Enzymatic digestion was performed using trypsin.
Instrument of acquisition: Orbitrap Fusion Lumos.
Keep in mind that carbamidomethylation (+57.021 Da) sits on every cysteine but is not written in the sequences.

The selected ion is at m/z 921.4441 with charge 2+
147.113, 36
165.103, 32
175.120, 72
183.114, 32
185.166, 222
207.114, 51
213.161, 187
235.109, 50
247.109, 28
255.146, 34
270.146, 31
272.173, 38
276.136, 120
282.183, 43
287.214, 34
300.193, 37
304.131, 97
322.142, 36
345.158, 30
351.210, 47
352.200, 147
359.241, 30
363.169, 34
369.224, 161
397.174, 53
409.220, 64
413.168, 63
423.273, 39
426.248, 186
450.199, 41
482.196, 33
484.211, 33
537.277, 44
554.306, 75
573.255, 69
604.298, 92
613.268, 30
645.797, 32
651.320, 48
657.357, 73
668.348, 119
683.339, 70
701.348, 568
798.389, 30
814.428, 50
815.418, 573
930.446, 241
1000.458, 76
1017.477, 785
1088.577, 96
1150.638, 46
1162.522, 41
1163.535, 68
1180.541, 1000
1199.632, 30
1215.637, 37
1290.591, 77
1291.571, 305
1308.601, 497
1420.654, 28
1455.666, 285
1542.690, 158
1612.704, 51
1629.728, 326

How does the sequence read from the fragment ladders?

The neutral mass of the precursor (m/z 921.4441, 2+) is 1840.874 Da.

y ions: C-terminus first, starting mass water plus a proton (19.018):
y1 175.120: +156.102 = R
y2 272.173: +97.053 = P
y3 369.224: +97.051 = P
y4 426.248: +57.024 = G
y5 554.306: +128.058 = Q
y6 668.348: +114.042 = N
y7 815.418: +147.070 = F
y8 930.446: +115.028 = D
y9 1017.477: +87.031 = S
y10 1180.541: +163.064 = Y
y11 1308.601: +128.060 = Q
y12 1455.666: +147.065 = F
y13 1542.690: +87.024 = S
y14 1629.728: +87.038 = S
From the last y ion to the intact peptide (MH+): 212.15 = perhaps L/I + V (order unknown)

b series, N-terminal end first, starting from the mass of a proton (1.007):
b2 213.161: +212.154 = perhaps L/I + V (order unknown)
b3 300.193: +87.032 = S

Reading, N- to C-terminus: <212.154>SSFQYSDFNQGPPR (unresolved stretches are given as masses).

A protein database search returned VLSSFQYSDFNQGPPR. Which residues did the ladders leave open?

Gap 212.154 -> VL (212.152)
Its calculated mass is 1840.874 Da, and the precursor gives 1840.874.

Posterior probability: 99%
Fragment ions: {"y1": 175.12, "a2": 185.17, "internal SF-CO": 207.11, "b2": 213.16, "internal SF": 235.11, "y2-NH3": 255.15, "y2": 272.17, "internal FQ": 276.14, "b3-H2O": 282.18, "b3": 300.19, "internal SSF-H2O": 304.13, "internal SSF": 322.14, "internal SFQ-H2O": 345.16, "y3-NH3": 352.20, "internal SFQ": 363.17, "y3": 369.22, "y4-NH3": 409.22, "y4": 426.25, "internal SSFQ": 450.20, "y5-NH3": 537.28, "y5": 554.31, "y11-H2O++": 645.80, "y6-NH3": 651.32, "y6": 668.35, "y7-NH3": 798.39, "y7": 815.42, "y8": 930.45, "y9-NH3": 1000.46, "y9": 1017.48, "y10-H2O": 1162.52, "y10": 1180.54, "y11-H2O": 1290.59, "y11-NH3": 1291.57, "y11": 1308.60, "y12": 1455.67, "y13": 1542.69, "y14-NH3": 1612.70, "y14": 1629.73}